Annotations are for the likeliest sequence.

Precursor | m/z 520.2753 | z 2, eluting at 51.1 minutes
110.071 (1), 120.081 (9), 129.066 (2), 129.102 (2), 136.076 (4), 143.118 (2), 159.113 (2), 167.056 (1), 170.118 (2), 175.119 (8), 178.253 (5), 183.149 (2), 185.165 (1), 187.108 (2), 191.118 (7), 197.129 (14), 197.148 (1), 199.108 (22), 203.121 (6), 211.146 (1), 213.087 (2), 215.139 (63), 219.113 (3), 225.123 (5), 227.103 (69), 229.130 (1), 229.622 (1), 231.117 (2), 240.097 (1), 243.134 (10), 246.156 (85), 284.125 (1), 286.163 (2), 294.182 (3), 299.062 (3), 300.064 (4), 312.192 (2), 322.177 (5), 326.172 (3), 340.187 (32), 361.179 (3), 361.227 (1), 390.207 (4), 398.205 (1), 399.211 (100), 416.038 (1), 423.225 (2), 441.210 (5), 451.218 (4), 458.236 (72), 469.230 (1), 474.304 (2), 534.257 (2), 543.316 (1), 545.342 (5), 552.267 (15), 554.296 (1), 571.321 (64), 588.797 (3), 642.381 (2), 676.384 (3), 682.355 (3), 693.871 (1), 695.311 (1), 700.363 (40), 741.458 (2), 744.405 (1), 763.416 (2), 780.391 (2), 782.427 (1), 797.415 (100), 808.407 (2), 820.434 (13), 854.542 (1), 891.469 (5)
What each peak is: 399.211 -> y7++ | 797.415 -> y7+ | 246.156 -> y2+ | 458.236 -> y4+ | 227.103 -> internal-PE | 571.321 -> y5+ | 215.139 -> a2+ | 700.363 -> y6+ | 340.187 -> b3+ | 199.108 -> internal-PE-CO | 552.267 -> internal-PELPD | 243.134 -> b2+ | 175.119 -> y1+ | 322.177 -> b3-H2O+ | 225.123 -> b2-H2O+ | 441.210 -> y4-NH3+ | 390.207 -> y7-H2O++ | 451.218 -> b4-H2O+ | 326.172 -> internal-LPD | 682.355 -> y6-H2O+ | 780.391 -> y7-NH3+ | 312.192 -> a3+ | 213.087 -> internal-PD | 183.149 -> internal-LP-CO | 286.163 -> y5++ | 229.622 -> y4++ | 229.130 -> y2-NH3+ | 554.296 -> y5-NH3+ | 284.125 -> internal-PDA | 469.230 -> b4+ | 211.146 -> internal-LP
Peptide: ELPELPDAR
P(correct): 99%
Chemical formula: C45H74N12O16
Precursor neutral mass: 1038.536 Da
Probable co-eluting peptide: FAGSMAISVR (2+), giving 219.113 -> b2+ | 474.304 -> y4+ | 545.342 -> y5+ | 676.384 -> y6+ | 763.416 -> y7+ | 820.434 -> y8+ | 891.469 -> y9+

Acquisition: The material is from Moorella thermoacetica ATCC 39073. Sample details: strain: ATCC 39073. Digestion: trypsin. Acquisition: HCD on Orbitrap Fusion Lumos.